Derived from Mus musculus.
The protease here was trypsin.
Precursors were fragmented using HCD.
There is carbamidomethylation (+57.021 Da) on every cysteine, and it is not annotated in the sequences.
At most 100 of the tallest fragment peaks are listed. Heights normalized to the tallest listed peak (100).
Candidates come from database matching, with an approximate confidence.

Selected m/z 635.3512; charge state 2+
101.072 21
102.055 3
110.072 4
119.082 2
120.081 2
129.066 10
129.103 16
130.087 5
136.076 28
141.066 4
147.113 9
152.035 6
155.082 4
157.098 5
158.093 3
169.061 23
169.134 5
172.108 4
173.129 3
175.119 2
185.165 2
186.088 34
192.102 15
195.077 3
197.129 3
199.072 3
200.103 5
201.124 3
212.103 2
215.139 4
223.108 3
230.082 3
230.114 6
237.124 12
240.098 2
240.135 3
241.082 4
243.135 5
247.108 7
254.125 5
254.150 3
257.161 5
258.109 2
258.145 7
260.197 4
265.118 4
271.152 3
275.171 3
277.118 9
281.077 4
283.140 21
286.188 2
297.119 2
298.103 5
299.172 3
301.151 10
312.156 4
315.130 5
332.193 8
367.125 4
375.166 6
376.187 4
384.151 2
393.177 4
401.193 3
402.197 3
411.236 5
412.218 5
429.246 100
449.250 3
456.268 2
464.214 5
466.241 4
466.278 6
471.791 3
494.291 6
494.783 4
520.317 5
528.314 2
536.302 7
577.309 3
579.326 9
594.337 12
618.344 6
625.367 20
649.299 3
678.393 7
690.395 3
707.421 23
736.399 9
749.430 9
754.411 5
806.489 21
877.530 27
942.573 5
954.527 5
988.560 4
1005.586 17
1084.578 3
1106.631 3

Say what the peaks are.
y1 +K 147.113, y3 +YR 466.278, y4 +Q 594.337, y5 +I 707.421, y6 +V 806.489, y7 +A 877.530, y8 +Q 1005.586, y9 +T 1106.631, b2 +YT 265.118, b3 +Q 393.177, b4 +A 464.214, y1-H2O 129.103, y1-NH3 130.087, y2-NH3 286.188, y3-NH3 449.250, y4-NH3 577.309, y5-NH3 690.395, y8-NH3 988.560, y8-NH3++ 494.783, b2-H2O 247.108, b3-H2O 375.166, a2 237.124, internal TQA-H2O 283.140, internal QAV 299.172, internal TQA 301.151, immonium Q 101.072, immonium Y 136.076

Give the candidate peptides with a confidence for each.
YTQAVIQYRK [99%]

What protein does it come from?
Peptidyl-prolyl cis-trans isomerase FKBP5 (Fkbp5, Q64378), residues 284 to 293.